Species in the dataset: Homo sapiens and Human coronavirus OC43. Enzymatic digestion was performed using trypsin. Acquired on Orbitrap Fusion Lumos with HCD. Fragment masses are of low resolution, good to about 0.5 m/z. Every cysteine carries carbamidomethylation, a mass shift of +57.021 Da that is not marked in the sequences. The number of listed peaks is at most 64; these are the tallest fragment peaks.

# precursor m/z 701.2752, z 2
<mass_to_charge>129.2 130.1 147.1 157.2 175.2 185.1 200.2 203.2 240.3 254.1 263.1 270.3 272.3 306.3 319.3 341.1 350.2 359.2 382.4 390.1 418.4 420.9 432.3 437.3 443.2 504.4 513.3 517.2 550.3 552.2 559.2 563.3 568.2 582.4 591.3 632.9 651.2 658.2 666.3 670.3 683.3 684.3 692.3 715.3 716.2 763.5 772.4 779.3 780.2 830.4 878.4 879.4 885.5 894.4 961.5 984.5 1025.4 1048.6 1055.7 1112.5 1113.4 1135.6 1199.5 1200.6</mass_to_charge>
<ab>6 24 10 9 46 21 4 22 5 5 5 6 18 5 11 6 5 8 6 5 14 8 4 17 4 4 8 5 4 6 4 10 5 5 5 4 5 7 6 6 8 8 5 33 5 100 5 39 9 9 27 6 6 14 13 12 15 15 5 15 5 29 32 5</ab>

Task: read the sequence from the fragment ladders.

Taking the precursor at m/z 701.2752 with its charge of 2+, we get a neutral mass of 1400.536 Da.

y series from the C-terminal end, starting value H2O + H+ (19.018):
y2 306.3: +287.3 = maybe M + R, or T + W; order not shown
y3 437.3: +131.0 = M
y4 552.2: +114.9 = D
y5 666.3: +114.1 = N
y6 763.5: +97.2 = P
y7 878.4: +114.9 = D
y8 1025.4: +147.0 = possibly F, or M(+15.99)
y9 1112.5: +87.1 = S
y10 1199.5: +87.0 = S
Remaining mass between the last y ion and MH+: 202.0 = maybe A + M, or D + S, or T + T; order not shown

Sequence with mass gaps: <gap 202.0>SS<gap 147.0>DPNDM<gap 287.3>.

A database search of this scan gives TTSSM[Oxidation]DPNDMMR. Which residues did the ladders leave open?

TT accounts for the 202.0 gap (calc. 202.095).
M[Oxidation] accounts for the 147.0 gap (calc. 147.035).
MR accounts for the 287.3 gap (calc. 287.142).
Its calculated mass is 1400.537 Da, and the precursor gives 1400.536.

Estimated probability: 95%
Fragment matches: 306.3 y2; 437.3 y3; 552.2 y4; 666.3 y5; 763.5 y6; 382.4 y6^2+; 878.4 y7; 1025.4 y8; 513.3 y8^2+; 1112.5 y9; 1199.5 y10; 203.2 b2; 157.2 y1-H2O; 185.1 b2-H2O; 272.3 b3-H2O; 359.2 b4-H2O; 175.2 y1 or a2; 692.3 parent-H2O^2+; 879.4 y7 M+1; 1113.4 y9 M+1; 1200.6 y10 M+1